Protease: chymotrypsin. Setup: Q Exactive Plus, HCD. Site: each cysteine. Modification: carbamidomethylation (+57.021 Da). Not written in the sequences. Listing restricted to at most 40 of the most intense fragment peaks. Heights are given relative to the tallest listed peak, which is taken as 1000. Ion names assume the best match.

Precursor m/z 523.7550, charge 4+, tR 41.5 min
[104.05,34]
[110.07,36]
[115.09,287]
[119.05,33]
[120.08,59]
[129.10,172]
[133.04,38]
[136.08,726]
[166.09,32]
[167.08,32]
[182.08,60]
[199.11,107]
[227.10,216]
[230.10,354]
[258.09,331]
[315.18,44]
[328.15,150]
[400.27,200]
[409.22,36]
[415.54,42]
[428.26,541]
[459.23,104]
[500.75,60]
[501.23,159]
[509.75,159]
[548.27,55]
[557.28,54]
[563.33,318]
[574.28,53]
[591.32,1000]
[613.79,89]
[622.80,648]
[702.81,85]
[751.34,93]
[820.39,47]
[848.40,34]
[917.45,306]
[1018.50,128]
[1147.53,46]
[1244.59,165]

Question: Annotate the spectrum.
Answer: {"820.39": "y6", "917.45": "y7", "459.23": "y7^2", "1018.50": "y8", "509.75": "y8^2", "1147.53": "y9", "574.28": "y9^2", "1244.59": "y10", "622.80": "y10^2", "415.54": "y10^3", "702.81": "y11^2", "751.34": "y12^2", "501.23": "y12^3", "315.18": "b3", "428.26": "b4", "591.32": "b5", "500.75": "y8-H2O^2", "613.79": "y10-H2O^2", "400.27": "a4", "563.33": "a5", "199.11": "internal TP", "227.10": "internal PE", "230.10": "internal PC-CO", "258.09": "internal PC", "328.15": "internal PET", "104.05": "immonium M", "133.04": "immonium C(cam)", "136.08": "immonium Y"}

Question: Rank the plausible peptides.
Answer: RASLYPCPETPQERKEM - 0.99

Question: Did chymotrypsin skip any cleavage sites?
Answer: Yes; the enzyme missed 1, after L4.